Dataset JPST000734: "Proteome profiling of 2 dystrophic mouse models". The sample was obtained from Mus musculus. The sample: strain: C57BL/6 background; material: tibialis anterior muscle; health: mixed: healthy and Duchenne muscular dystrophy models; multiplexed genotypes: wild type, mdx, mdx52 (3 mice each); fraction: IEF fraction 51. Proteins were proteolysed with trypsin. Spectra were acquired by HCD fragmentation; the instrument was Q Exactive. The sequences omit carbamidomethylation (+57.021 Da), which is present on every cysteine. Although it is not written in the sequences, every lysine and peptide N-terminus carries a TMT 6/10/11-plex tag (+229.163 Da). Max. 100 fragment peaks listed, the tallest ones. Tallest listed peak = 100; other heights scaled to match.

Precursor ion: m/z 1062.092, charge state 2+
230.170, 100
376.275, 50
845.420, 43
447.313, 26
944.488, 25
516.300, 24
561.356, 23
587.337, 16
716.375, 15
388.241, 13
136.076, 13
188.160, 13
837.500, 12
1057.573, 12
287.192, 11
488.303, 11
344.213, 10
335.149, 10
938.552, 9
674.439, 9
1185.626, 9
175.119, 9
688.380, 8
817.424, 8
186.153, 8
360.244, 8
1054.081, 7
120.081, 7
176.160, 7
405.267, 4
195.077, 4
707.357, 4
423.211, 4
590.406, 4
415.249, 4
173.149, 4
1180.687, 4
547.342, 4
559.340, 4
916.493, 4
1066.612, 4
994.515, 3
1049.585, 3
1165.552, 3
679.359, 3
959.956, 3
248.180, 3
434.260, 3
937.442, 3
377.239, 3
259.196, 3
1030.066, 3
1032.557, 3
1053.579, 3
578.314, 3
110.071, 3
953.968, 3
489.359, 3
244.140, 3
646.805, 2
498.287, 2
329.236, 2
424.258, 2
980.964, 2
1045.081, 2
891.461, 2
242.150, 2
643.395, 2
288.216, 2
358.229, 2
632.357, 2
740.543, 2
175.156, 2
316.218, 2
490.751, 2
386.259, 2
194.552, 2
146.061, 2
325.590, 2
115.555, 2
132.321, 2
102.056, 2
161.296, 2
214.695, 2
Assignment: GTQAEEVLQTYLNAK
Reliability: high
Alternatives: none found
Modified residues: only the fixed ones; Elemental formula: C88[13C]8H157N21[15N]2O30; Bond coverage: 14 of 14; From protein: Guanylate-binding protein 5 (Gbp5, Q8CFB4); Location: 453-467; Organism: Mus musculus; Neutral mass: 2122.169 Da; Order not shown by the fragments: none
Assignments:
- imm(E), 102.056
- imm(Y), 136.076
- intact tag, 230.170
- int(LQ), 242.150
- a1, 259.196
- b1, 287.192
- a2, 360.244
- y1, 376.275
- b2, 388.241
- y2, 447.313
- a3, 488.303
- b3-H2O, 498.287
- b3, 516.300
- a4, 559.340
- y3, 561.356
- b4, 587.337
- y4, 674.439
- a5, 688.380
- b5, 716.375
- a6, 817.424
- y5, 837.500
- b6, 845.420
- a7, 916.493
- y6, 938.552
- b7, 944.488
- y7-NH3, 1049.585
- precursor-NH3++, 1053.579
- b8, 1057.573
- y7, 1066.612
- b9, 1185.626